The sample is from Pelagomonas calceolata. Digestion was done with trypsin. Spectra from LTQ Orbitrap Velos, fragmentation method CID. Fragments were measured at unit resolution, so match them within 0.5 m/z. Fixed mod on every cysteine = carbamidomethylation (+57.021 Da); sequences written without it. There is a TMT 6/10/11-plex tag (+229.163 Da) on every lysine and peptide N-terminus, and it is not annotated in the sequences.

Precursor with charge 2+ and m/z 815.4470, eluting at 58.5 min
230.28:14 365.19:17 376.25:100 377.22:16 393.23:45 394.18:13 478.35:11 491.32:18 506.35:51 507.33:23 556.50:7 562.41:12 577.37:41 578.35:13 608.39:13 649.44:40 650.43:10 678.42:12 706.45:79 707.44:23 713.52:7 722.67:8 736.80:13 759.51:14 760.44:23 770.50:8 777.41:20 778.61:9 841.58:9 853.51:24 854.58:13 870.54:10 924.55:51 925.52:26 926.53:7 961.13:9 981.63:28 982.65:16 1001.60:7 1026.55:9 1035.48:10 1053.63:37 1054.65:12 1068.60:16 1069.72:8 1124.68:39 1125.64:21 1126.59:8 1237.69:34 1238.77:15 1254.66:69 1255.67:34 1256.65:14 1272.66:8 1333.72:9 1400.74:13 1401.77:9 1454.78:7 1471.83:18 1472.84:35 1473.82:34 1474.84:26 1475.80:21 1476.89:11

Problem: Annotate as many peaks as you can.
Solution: 376.25 [y1+ +K], 491.32 [y2+ +D], 562.41 [y3+ +A], 649.44 [y4+ +S], 777.41 [y5+ +Q], 924.55 [y6+ +F], 1053.63 [y7+ +E], 1124.68 [y8+ +A], 1237.69 [y9+ +L], 393.23 [b1+ +Y], 506.35 [b2+ +L], 577.37 [b3+ +A], 706.45 [b4+ +E], 853.51 [b5+ +F], 981.63 [b6+ +Q], 1068.60 [b7+ +S], 1254.66 [b9+ +AD], 759.51 [y5-H2O+], 760.44 [y5-NH3+], 1035.48 [y7-H2O+], 365.19 [a1+], 478.35 [a2+], 678.42 [a4+], 377.22 [y1+ isotope], 394.18 [b1+ isotope], 507.33 [b2+ isotope], 578.35 [b3+ isotope], 650.43 [y4+ isotope], 707.44 [b4+ isotope], 778.61 [y5+ isotope], 854.58 [b5+ isotope], 925.52 [y6+ isotope], 982.65 [b6+ isotope], 1054.65 [y7+ isotope], 1069.72 [b7+ isotope], 1125.64 [y8+ isotope], 1238.77 [y9+ isotope], 1255.67 [b9+ isotope]

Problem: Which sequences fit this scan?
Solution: YLAEFQSADK
ID confidence: firm

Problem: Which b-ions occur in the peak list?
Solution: b1, b2, b3, b4, b5, b6, b7 and b9.